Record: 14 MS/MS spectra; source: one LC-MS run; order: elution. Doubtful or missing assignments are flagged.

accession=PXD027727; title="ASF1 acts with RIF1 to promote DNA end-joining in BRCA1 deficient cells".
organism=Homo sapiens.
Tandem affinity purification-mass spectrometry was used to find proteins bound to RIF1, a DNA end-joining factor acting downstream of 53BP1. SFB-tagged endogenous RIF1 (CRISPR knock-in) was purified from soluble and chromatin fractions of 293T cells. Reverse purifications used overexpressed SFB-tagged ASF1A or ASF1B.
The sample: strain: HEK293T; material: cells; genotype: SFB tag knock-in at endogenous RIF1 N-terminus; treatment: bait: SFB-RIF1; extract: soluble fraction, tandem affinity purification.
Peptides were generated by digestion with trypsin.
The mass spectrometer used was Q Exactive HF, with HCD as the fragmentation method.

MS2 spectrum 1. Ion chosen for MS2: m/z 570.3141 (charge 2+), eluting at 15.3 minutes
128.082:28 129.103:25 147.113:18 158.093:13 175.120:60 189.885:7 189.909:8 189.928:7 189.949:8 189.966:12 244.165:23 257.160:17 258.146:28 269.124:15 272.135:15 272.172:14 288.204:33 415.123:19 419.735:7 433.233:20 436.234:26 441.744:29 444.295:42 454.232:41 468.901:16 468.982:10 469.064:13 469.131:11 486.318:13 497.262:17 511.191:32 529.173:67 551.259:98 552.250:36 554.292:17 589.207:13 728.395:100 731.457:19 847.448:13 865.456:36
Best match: ERILTDHQK
Reliability: 90%
Labelled peaks: 129.103 (y1-H2O), 147.113 (y1), 257.160 (y2-H2O), 258.146 (y2-NH3), 269.124 (b2-NH3), 433.233 (b7(2+)), 497.262 (b8(2+)), 728.395 (b6), 847.448 (b7-H2O), 865.456 (b7)

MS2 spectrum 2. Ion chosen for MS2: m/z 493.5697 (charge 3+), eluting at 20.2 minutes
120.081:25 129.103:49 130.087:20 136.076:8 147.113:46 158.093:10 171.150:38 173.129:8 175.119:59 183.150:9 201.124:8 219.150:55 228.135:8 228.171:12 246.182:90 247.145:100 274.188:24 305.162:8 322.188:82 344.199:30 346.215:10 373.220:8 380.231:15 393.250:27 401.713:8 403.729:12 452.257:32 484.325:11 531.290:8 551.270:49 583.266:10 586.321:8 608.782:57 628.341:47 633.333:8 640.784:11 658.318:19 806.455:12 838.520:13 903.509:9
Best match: VVDSM(ox)EDEVQRR
Reliability: 90%
Labelled peaks: 158.093 (y1-NH3), 171.150 (a2), 175.119 (y1), 344.199 (y5(2+)), 401.713 (y6(2+)), 551.270 (y9-CH4SO(2+)), 583.266 (y9(2+)), 608.782 (y10-CH4SO(2+)), 640.784 (y10(2+))

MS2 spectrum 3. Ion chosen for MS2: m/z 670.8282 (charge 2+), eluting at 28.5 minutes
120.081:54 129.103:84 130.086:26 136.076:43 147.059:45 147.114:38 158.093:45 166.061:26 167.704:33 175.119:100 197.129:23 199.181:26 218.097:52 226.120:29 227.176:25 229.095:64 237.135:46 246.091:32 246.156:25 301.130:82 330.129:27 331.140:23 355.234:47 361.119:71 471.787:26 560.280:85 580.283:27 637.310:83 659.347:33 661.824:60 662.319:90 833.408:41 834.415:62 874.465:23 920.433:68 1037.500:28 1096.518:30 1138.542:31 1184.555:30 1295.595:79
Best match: MDKVC[+71.0371]AVFGGSR
Reliability: 60%
Other contenders: RM[+15.9949]NTGEKTTMR (10%); anything else (30%)
Labelled peaks (top candidate): 120.081 (F immonium), 158.093 (y1-NH3), 175.119 (y1), 661.824 (p-H2O(2+)), 662.319 (p-NH3(2+))

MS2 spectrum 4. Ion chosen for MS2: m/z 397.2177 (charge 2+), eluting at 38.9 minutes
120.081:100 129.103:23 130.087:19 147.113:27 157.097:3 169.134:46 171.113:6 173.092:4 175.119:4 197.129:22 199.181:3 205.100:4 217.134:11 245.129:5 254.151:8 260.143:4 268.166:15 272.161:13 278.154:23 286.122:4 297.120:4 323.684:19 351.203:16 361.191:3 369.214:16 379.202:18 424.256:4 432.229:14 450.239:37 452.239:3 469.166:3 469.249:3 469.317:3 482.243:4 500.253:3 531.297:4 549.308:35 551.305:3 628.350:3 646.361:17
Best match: FPVATMK
Reliability: 99%
Labelled peaks: 120.081 (F immonium), 129.103 (y1-H2O), 130.087 (y1-NH3), 147.113 (y1), 169.134 (internal PV-CO), 171.113 (internal VA), 173.092 (internal AT), 197.129 (internal PV), 217.134 (a2), 245.129 (b2), 254.151 (internal VAT-H2O), 260.143 (y2-H2O), 268.166 (internal PVA), 272.161 (internal VAT), 278.154 (y2), 323.684 (y6(2+)), 361.191 (y3-H2O), 369.214 (internal PVAT), 379.202 (y3), 432.229 (y4-H2O), 450.239 (y4), 500.253 (internal PVATM), 531.297 (y5-H2O), 549.308 (y5), 628.350 (y6-H2O), 646.361 (y6)

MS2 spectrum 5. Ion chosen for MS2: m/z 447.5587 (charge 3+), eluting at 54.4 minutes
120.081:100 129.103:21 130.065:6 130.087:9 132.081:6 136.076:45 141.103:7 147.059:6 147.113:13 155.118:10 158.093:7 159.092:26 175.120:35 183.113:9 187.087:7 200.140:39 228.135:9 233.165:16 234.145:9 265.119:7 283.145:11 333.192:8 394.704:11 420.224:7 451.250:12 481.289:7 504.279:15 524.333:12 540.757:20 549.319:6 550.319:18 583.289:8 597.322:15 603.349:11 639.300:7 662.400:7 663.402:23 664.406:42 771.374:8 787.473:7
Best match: FLYEC[+71.0371]PWRR
Reliability: 90%
Labelled peaks: 120.081 (F immonium), 136.076 (Y immonium), 158.093 (y1-NH3), 159.092 (W immonium), 175.120 (y1), 233.165 (a2), 394.704 (y5(2+)), 540.757 (y7(2+)), 597.322 (y4-NH3), 771.374 (y5-NH3)

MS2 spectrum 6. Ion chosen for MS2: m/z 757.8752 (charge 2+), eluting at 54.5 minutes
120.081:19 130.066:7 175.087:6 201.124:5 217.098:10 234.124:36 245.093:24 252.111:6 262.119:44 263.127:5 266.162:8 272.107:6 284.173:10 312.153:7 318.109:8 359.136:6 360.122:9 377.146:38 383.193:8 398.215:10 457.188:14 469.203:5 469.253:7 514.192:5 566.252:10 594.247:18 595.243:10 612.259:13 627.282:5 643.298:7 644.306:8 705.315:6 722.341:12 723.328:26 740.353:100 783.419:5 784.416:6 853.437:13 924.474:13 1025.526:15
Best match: NFDLTAIPC[+71.0371]ANHK
Reliability: 90%
Labelled peaks: 120.081 (F immonium), 234.124 (a2), 245.093 (b2-NH3), 252.111 (internal NH), 262.119 (b2), 266.162 (y2-H2O), 272.107 (internal PC[+71.0371]), 284.173 (y2), 359.136 (b3-H2O), 360.122 (b3-NH3), 377.146 (b3), 398.215 (y3), 457.188 (internal PC[+71.0371]AN), 469.253 (y4), 594.247 (internal PC[+71.0371]ANH), 643.298 (y5), 644.306 (b6-H2O), 723.328 (y6-NH3), 740.353 (y6), 853.437 (y7), 924.474 (y8), 1025.526 (y9)

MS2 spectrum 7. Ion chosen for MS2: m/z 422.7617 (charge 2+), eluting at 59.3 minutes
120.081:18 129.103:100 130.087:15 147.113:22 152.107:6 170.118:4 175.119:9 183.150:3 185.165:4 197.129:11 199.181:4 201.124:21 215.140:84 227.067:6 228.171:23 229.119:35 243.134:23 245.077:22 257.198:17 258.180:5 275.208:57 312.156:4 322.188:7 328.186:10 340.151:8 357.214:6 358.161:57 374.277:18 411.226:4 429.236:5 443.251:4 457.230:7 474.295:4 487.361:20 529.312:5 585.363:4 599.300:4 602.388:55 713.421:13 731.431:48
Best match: LEDLVKK
Reliability: 99%
Labelled peaks: 129.103 (y1-H2O), 130.087 (y1-NH3), 147.113 (y1), 201.124 (internal DL-CO), 215.140 (a2), 227.067 (internal ED-H2O), 228.171 (internal VK), 229.119 (internal DL), 243.134 (b2), 245.077 (internal ED), 257.198 (y2-H2O), 258.180 (y2-NH3), 275.208 (y2), 328.186 (internal DLV), 340.151 (b3-H2O), 357.214 (y6-H2O(2+)), 358.161 (b3), 374.277 (y3), 457.230 (internal EDLV), 487.361 (y4), 585.363 (y5-NH3), 602.388 (y5), 713.421 (y6-H2O), 731.431 (y6)

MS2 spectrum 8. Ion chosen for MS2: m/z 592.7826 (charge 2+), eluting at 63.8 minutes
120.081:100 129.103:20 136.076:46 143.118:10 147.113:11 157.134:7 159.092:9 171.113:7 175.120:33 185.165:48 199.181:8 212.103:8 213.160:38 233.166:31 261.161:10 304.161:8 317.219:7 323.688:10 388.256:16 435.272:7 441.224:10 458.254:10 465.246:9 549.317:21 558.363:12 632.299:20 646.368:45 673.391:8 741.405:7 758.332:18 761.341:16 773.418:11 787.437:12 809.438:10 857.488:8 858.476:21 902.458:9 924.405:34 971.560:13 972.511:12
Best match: FLYEC[+71.0371]PWR
Reliability: 90%
Labelled peaks: 120.081 (F immonium), 136.076 (Y immonium), 159.092 (W immonium), 175.120 (y1), 233.166 (a2), 261.161 (b2), 441.224 (y3-NH3), 458.254 (y3), 632.299 (y4), 761.341 (y5), 924.405 (y6)

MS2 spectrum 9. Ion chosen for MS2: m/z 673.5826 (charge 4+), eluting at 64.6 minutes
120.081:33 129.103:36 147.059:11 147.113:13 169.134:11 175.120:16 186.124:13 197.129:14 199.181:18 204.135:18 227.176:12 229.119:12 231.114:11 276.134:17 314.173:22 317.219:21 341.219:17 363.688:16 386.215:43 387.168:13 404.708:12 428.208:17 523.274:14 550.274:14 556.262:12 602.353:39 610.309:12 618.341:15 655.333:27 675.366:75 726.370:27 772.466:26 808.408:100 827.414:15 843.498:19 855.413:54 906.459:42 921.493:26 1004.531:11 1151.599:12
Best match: QLKDNTC[+71.0371]VVEFQFM[+15.9949]LPTSHPNR
Reliability: 90%
Labelled peaks: 120.081 (F immonium), 175.120 (y1), 386.215 (y3), 404.708 (y7(2+)), 523.274 (y4), 610.309 (y5), 808.408 (y7), 921.493 (y8), 1004.531 (y9-CH4SO), 1151.599 (y10-CH4SO)

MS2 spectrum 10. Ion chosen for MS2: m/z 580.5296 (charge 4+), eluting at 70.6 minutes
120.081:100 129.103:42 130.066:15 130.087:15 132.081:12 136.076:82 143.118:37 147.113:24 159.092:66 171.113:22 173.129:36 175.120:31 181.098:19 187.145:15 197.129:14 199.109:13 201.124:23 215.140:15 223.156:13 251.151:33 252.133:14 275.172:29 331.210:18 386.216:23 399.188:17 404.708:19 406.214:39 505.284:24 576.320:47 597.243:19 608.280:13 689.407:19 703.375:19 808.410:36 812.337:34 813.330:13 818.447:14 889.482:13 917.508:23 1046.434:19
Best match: HLC[+71.0371]GDTNYAWPTAEIAVMGAK
Reliability: 90%
Labelled peaks: 129.103 (y1-H2O), 130.087 (y1-NH3), 136.076 (Y immonium), 143.118 (internal AV-CO), 147.113 (y1), 159.092 (W immonium), 171.113 (internal AV), 181.098 (internal PT-H2O), 199.109 (internal PT), 201.124 (y2-NH3), 223.156 (a2), 251.151 (b2), 275.172 (y3), 399.188 (internal PTAE), 406.214 (y4), 505.284 (y5), 576.320 (y6), 597.243 (b5), 689.407 (y7), 812.337 (b7), 818.447 (y8), 889.482 (y9), 1046.434 (b9)

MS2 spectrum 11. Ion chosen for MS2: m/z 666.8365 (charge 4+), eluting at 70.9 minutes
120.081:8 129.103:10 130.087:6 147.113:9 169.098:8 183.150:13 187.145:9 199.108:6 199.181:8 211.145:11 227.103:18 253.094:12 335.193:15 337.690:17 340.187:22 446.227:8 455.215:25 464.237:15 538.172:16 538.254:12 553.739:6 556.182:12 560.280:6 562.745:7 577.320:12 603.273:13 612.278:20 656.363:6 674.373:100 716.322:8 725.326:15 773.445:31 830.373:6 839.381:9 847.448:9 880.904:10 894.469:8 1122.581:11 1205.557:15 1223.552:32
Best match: EC[+71.0371]HDPSDRLVPELDTIVPLESTK
Reliability: 90%
Labelled peaks: 129.103 (y1-H2O), 130.087 (y1-NH3), 147.113 (y1), 183.150 (internal PL-CO), 199.108 (internal PE-CO), 211.145 (internal PL), 227.103 (internal PE), 253.094 (internal HD), 335.193 (y3), 337.690 (y6(2+)), 340.187 (internal PEL), 446.227 (y4-H2O), 455.215 (internal PELD), 464.237 (y4), 538.172 (b4-H2O), 553.739 (b9-H2O(2+)), 556.182 (b4), 562.745 (b9(2+)), 577.320 (y5), 603.273 (b10-H2O(2+)), 612.278 (b10(2+)), 656.363 (y6-H2O), 674.373 (y6), 716.322 (b12-H2O(2+)), 725.326 (b12(2+)), 773.445 (y7), 830.373 (b14-H2O(2+)), 839.381 (b14(2+)), 880.904 (b15-H2O(2+)), 1223.552 (b10)

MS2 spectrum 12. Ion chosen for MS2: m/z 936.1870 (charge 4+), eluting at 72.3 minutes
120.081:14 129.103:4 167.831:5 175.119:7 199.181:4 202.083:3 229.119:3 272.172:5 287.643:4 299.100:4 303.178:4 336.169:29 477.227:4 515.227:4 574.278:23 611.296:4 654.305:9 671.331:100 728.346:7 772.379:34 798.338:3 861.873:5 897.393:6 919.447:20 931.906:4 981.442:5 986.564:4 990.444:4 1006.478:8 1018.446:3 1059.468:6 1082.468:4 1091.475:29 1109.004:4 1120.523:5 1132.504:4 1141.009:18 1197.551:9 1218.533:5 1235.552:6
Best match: MSFSSNLNHYGM[+15.9949]THVASVSDVLLDNSFTPPC[+71.0371]QR
Reliability: 90%
Labelled peaks: 120.081 (F immonium), 175.119 (y1), 202.083 (internal SN), 229.119 (internal LD), 287.643 (y4(2+)), 303.178 (y2), 336.169 (y5(2+)), 477.227 (y3), 574.278 (y4), 654.305 (y5-NH3), 671.331 (y5), 772.379 (y6), 861.873 (b15(2+)), 897.393 (b16(2+)), 919.447 (y7), 931.906 (b17-H2O(2+)), 981.442 (b18-H2O(2+)), 990.444 (b18(2+)), 1006.478 (y8), 1018.446 (b9), 1082.468 (b20-H2O(2+)), 1091.475 (b20(2+)), 1120.523 (y9), 1132.504 (b21-NH3(2+)), 1141.009 (b21(2+)), 1197.551 (b22(2+)), 1218.533 (y10-NH3), 1235.552 (y10)

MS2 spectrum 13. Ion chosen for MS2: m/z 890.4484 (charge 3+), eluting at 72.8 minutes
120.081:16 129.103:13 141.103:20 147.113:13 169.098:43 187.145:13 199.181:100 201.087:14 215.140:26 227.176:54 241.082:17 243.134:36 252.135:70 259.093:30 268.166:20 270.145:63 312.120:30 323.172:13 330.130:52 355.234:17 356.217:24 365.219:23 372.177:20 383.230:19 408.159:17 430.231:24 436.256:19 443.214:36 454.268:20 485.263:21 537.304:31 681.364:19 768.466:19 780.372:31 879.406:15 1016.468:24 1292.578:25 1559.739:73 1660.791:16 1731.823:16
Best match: IIEEAPATIATPAVFEHMEQC[+71.0371]AVK
Reliability: 90%
Labelled peaks: 120.081 (F immonium), 129.103 (y1-H2O), 147.113 (y1), 199.181 (a2), 227.176 (b2), 252.135 (internal PAT-H2O), 268.166 (internal PAV), 270.145 (internal PAT), 312.120 (internal EEA-H2O), 330.130 (internal EEA), 356.217 (b3), 372.177 (internal IEE), 383.230 (internal PATI), 443.214 (internal IEEA), 454.268 (internal PATIA), 485.263 (b4), 780.372 (y13(2+)), 879.406 (y7), 1016.468 (y8), 1292.578 (y10), 1559.739 (y13), 1660.791 (y14), 1731.823 (y15)

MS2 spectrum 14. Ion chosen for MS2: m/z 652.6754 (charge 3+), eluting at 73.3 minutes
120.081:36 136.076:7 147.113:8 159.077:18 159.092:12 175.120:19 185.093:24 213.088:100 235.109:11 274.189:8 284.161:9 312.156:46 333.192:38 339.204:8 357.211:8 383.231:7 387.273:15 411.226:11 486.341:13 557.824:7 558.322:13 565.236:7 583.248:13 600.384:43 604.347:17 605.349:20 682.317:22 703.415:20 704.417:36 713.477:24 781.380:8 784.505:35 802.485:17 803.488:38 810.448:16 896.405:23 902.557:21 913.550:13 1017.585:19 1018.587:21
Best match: GETHSAVVDFEALNVIVR
Reliability: 90%
Labelled peaks: 120.081 (F immonium), 159.077 (a2), 175.120 (y1), 274.189 (y2), 357.211 (internal SAVV), 387.273 (y3), 486.341 (y4), 565.236 (b6-H2O), 583.248 (b6), 600.384 (y5), 682.317 (b7), 781.380 (b8), 784.505 (y7), 896.405 (b9), 913.550 (y8)